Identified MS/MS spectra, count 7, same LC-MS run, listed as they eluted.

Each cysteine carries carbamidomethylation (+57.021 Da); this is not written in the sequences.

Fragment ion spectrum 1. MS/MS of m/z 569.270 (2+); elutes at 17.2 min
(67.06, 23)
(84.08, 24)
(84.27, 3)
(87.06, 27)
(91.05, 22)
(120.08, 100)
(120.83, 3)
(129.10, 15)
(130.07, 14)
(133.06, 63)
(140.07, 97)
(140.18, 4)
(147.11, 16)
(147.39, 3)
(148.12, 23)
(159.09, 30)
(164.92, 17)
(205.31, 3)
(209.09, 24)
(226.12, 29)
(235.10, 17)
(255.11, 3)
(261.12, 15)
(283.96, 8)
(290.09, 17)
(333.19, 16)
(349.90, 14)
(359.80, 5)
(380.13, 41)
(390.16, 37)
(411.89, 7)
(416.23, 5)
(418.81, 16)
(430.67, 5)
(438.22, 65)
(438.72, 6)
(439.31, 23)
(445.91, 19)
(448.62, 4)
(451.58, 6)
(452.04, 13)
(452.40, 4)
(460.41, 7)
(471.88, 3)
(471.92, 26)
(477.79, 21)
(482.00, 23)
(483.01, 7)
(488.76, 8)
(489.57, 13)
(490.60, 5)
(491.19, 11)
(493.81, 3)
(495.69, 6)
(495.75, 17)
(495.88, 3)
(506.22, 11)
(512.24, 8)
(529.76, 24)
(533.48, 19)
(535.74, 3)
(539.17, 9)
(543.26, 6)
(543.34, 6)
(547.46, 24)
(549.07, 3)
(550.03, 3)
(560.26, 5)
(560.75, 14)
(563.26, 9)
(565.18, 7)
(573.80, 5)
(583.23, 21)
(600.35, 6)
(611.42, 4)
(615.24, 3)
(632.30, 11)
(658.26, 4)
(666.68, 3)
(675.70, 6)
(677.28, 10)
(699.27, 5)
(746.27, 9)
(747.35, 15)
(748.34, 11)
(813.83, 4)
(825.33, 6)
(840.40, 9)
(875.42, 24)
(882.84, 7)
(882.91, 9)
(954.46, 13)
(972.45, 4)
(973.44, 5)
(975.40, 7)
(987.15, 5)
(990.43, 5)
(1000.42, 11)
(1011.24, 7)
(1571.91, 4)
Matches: {"FDKDGNQWK": "confident, 98%"}
Order not fixed by the main ion series: G5-N6
Annotated peaks: immonium K-NH3 at 84.08, immonium N at 87.06, immonium F at 120.08, y1-H2O at 129.10, y1 at 147.11, immonium W at 159.09, a2 at 235.10, y2 at 333.19, y7 2+ at 438.22, b4 at 506.22, prec-H2O 2+ at 560.26, prec-NH3 2+ at 560.75, y5 at 632.30, b6 at 677.28, y6 at 747.35, y7 at 875.42, y8-H2O at 972.45, y8-NH3 at 973.44, y8 at 990.43

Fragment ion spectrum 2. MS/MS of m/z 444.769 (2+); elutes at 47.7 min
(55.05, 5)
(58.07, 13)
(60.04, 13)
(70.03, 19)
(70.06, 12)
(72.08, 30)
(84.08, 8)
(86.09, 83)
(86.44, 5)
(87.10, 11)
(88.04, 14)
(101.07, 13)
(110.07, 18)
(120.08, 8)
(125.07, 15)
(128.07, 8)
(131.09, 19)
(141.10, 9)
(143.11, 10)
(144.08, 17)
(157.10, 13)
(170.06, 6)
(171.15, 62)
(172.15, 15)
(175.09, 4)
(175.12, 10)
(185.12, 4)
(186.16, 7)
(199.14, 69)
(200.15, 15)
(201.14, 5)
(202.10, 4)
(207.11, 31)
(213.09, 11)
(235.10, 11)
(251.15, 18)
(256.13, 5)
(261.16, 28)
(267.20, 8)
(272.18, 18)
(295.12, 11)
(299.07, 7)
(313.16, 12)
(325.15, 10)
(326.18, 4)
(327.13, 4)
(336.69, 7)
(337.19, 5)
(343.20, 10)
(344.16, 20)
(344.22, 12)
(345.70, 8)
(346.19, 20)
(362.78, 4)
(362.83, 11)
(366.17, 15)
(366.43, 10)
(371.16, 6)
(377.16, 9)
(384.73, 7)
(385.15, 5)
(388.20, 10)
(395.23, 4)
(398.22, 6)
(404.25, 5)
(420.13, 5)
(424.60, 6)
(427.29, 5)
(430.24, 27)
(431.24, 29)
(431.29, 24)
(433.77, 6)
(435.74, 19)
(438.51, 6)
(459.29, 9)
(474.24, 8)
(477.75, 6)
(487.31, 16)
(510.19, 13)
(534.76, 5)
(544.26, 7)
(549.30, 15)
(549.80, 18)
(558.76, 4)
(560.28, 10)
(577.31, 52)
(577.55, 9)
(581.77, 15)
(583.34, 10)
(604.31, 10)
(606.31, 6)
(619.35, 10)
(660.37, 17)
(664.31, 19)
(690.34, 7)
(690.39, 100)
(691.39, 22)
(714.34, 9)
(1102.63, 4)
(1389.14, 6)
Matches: {"VVIFSPAR": "confident, 99%"}
Order not fixed by the main ion series: P6-A7
Annotated peaks: immonium P at 70.06, immonium V at 72.08, immonium L/I at 86.09, immonium F at 120.08, a2 at 171.15, y1 at 175.12, b2 at 199.14, b2 13C at 200.15, y4-NH3 2+ at 207.11, internal SPA at 256.13, y3-NH3 at 326.18, y6-H2O 2+ at 336.69, y6-NH3 2+ at 337.19, y3 at 343.20, y6 2+ at 345.70, y7 2+ at 395.23, y4 at 430.24, b4 at 459.29, y5-NH3 at 560.28, y5 at 577.31, y6 at 690.39

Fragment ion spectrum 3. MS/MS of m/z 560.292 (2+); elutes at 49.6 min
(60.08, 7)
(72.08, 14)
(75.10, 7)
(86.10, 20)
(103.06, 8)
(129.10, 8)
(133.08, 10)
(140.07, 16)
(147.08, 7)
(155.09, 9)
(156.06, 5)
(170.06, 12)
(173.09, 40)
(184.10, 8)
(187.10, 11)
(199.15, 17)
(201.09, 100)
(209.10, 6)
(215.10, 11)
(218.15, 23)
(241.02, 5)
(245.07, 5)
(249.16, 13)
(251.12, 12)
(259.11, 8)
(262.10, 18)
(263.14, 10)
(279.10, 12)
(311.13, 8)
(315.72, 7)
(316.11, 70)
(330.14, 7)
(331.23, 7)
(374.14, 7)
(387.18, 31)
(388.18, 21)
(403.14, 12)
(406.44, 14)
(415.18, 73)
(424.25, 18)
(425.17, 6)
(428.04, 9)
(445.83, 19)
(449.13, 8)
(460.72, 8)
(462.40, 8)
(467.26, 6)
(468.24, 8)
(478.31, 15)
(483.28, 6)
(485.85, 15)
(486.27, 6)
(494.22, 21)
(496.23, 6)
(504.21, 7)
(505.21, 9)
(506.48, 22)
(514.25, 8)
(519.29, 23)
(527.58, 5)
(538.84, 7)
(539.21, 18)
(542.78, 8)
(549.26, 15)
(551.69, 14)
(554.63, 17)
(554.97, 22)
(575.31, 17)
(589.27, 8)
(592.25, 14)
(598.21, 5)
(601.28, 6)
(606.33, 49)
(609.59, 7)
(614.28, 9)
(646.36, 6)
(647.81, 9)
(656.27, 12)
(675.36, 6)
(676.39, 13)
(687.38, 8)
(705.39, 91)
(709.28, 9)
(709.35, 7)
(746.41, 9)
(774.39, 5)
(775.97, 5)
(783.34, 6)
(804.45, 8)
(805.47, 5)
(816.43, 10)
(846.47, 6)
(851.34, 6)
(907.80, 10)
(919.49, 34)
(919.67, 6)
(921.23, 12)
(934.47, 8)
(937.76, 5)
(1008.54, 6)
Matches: {"AEDVVSGMLAK": "confident, 99%"}
Order not fixed by the main ion series: A1-E2, G7-M8, A10-K11
Annotated peaks: immonium V at 72.08, immonium L/I at 86.10, a2 at 173.09, b2 at 201.09, internal DV at 215.10, y2 at 218.15, b3 at 316.11, y3 at 331.23, b4 at 415.18, b5-H2O at 496.23, b5 at 514.25, y5 at 519.29, b6 at 601.28, y6 at 606.33, y7-H2O at 687.38, y7 at 705.39, y8 at 804.45, y9 at 919.49

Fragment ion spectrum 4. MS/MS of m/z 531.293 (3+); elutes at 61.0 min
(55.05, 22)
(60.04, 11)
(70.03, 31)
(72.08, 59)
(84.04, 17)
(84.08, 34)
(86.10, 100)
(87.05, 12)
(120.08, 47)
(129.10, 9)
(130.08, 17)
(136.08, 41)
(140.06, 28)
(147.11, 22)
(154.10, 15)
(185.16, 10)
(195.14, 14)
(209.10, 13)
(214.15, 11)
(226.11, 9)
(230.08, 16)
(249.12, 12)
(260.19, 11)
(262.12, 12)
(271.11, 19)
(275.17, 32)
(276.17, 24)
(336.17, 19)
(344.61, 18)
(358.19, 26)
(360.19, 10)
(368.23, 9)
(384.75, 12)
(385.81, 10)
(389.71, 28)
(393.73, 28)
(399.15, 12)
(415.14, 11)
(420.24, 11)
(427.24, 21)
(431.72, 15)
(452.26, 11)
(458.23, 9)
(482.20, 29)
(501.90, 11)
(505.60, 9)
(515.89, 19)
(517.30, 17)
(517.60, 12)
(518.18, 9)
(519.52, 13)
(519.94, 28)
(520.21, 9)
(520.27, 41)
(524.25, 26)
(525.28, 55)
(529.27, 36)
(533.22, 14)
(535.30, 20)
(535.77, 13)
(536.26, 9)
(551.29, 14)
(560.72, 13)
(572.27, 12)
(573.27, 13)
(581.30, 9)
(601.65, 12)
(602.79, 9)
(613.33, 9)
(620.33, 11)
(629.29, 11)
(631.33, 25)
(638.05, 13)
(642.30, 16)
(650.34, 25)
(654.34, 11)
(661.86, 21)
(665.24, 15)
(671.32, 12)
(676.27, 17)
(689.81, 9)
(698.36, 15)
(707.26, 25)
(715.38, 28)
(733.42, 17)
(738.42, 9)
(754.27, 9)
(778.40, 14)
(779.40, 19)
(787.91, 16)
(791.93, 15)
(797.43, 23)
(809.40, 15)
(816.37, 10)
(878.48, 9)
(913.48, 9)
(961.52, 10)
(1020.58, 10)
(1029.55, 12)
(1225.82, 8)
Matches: {"QLRPGYVFNIEAGK": "probable, 90%"}
Order not fixed by the main ion series: Q1-Y6, I10-E11, A12-G13
Annotated peaks: immonium V at 72.08, immonium K-NH3 at 84.08, immonium L/I at 86.10, immonium N at 87.05, immonium F at 120.08, y1-H2O at 129.10, y1-NH3 at 130.08, immonium Y at 136.08, y1 at 147.11, y3 at 275.17, b6 2+ at 358.19, y7 2+ at 389.71, y5 at 517.30, prec-H2O 3+ at 525.28, b9-H2O 2+ at 529.27, b5-NH3 at 535.30, y6-H2O at 613.33, y6 at 631.33, b11-H2O 2+ at 650.34, b6-NH3 at 698.36, b6 at 715.38, y7 at 778.40, b7-NH3 at 797.43, b8 at 961.52

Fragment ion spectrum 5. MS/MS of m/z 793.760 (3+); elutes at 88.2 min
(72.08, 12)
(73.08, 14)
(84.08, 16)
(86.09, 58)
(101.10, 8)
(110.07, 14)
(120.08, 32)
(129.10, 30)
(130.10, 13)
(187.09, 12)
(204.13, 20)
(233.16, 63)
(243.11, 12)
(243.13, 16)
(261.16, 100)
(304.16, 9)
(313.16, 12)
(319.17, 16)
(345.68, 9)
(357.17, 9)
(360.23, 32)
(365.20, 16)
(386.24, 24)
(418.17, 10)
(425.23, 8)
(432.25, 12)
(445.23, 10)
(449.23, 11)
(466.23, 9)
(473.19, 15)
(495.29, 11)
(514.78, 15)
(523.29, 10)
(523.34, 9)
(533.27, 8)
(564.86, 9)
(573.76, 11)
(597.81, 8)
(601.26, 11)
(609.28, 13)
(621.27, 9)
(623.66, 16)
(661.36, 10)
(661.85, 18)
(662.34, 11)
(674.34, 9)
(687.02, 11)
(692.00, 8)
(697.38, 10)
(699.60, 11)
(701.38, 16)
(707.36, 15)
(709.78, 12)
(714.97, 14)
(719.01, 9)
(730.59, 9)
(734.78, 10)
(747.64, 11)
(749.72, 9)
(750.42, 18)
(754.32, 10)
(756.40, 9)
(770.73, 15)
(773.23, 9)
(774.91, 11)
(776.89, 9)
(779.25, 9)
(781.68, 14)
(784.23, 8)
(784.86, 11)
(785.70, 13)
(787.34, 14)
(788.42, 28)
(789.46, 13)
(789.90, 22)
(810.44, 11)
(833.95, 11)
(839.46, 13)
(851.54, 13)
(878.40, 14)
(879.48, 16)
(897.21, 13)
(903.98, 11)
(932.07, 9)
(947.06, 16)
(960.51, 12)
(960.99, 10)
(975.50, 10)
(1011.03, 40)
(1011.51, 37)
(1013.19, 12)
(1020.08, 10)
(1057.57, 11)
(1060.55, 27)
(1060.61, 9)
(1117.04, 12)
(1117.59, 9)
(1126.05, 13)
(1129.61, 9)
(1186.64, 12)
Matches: {"KECVALLLEHGAAVTLQNLDGK": "probable, 90%"}
Order not fixed by the main ion series: K1-C3, V4-L6, L7-E9, A13-L16, Q17-N18, G21-K22
Annotated peaks: immonium V at 72.08, immonium K-NH3 at 84.08, immonium L/I at 86.09, immonium H at 110.07, y2 at 204.13, y3 at 319.17, b3 at 418.17, y4 at 432.25, b12 2+ at 661.36, y13 2+ at 662.34, y6 at 674.34, b6 at 701.38, y15-NH3 2+ at 774.91, b15-NH3 2+ at 788.42, y21-NH3 2+ at 1117.59, y11 at 1129.61, y12 at 1186.64

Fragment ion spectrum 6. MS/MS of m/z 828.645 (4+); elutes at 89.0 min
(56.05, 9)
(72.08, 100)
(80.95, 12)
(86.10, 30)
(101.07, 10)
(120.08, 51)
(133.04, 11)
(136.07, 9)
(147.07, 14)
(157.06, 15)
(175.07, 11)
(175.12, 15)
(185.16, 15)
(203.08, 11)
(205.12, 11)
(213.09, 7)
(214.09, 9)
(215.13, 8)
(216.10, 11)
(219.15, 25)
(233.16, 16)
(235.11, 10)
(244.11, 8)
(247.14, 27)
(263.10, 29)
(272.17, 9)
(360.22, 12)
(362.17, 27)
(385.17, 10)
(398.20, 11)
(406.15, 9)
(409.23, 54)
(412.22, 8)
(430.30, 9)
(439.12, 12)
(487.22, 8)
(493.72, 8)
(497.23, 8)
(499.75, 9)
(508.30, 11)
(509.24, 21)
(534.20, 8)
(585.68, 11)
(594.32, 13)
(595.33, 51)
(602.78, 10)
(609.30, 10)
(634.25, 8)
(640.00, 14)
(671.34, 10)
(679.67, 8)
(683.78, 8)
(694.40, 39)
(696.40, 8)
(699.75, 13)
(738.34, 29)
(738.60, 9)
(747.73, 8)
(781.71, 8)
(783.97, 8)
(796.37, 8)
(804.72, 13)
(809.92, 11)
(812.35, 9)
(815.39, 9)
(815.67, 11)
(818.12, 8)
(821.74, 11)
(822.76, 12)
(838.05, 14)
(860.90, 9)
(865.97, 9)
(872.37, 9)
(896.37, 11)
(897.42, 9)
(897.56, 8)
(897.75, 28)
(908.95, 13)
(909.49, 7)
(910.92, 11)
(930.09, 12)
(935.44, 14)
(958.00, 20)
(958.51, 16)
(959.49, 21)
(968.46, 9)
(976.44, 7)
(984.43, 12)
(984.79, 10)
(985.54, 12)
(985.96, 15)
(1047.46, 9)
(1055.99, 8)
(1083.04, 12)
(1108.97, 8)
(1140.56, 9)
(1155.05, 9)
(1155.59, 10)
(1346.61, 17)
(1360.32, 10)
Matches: {"FDVFINDEDDALTGPDKSEFAGSFVSVPHR": "probable, 90%"}
Order not fixed by the main ion series: F1-D2, N6-L12, G14-F24, P28-H29
Annotated peaks: immonium V at 72.08, immonium L/I at 86.10, immonium F at 120.08, y1 at 175.12, y3 2+ at 205.12, internal AGS at 216.10, a2 at 235.11, b2 at 263.10, b3 at 362.17, internal GPDK at 398.20, y3 at 409.23, y4 at 508.30, b4 at 509.24, y5 at 595.33, y18 3+ at 640.00, y6 at 694.40, y25 3+ at 897.42, y17 2+ at 908.95, y18 2+ at 959.49

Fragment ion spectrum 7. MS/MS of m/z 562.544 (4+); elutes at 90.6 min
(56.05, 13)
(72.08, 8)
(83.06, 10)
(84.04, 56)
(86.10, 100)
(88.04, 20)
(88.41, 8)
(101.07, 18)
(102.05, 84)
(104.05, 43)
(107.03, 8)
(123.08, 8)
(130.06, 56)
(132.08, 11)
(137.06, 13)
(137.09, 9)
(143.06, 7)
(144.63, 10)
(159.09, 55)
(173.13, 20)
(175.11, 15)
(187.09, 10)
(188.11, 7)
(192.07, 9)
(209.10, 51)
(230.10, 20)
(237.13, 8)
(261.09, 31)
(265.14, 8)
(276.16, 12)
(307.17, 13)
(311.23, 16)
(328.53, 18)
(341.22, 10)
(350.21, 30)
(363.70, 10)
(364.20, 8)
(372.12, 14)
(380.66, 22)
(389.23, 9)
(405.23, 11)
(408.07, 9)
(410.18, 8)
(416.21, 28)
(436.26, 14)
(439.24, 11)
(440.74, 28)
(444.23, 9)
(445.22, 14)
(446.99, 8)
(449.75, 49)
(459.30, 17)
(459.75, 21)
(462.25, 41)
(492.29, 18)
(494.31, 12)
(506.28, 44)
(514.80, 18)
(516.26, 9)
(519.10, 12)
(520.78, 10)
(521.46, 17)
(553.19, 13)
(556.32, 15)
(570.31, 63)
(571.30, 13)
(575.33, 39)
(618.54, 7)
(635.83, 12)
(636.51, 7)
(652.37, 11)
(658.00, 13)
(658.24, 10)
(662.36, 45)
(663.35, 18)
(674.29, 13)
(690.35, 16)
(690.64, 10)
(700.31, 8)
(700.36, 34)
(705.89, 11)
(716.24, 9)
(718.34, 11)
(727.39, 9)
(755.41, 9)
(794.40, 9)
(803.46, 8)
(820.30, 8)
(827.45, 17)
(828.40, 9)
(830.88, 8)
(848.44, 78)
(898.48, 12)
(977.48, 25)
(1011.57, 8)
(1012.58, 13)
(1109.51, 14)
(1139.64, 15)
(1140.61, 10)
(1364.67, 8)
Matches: {"AHAVHPITALQMEWSLWTR": "confident, 99%"}
Order not fixed by the main ion series: A1-H2, A3-H5, T18-R19
Annotated peaks: immonium V at 72.08, immonium E-H2O at 84.04, immonium L/I at 86.10, immonium Q at 101.07, immonium E at 102.05, immonium M at 104.05, immonium W at 159.09, b2 at 209.10, internal VH at 237.13, y2 at 276.16, b6 2+ at 307.17, b7 2+ at 363.70, y6-NH3 2+ at 416.21, b9-H2O 2+ at 440.74, y3-H2O at 444.23, y3-NH3 at 445.22, b9 2+ at 449.75, y3 at 462.25, b10 2+ at 506.28, b5 at 516.26, b11 2+ at 570.31, y4 at 575.33, b12 2+ at 635.83, b17 3+ at 658.00, y5 at 662.36, b13 2+ at 700.36, b8 at 827.45, b15-NH3 2+ at 828.40, y6 at 848.44, b9 at 898.48, y7 at 977.48, b10 at 1011.57, b11 at 1139.64

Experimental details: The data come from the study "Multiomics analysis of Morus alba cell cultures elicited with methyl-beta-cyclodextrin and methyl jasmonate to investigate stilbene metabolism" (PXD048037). Source organism: Morus alba. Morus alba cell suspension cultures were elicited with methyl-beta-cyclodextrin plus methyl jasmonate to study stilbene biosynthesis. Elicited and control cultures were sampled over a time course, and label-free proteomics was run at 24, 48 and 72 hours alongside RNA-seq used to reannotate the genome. Experimental condition: material: suspension culture cells; extract: total protein, phenol extraction, tryptic digest. Digestion: trypsin. Instrument and fragmentation method: 6550 iFunnel Q-TOF LC/MS, CID.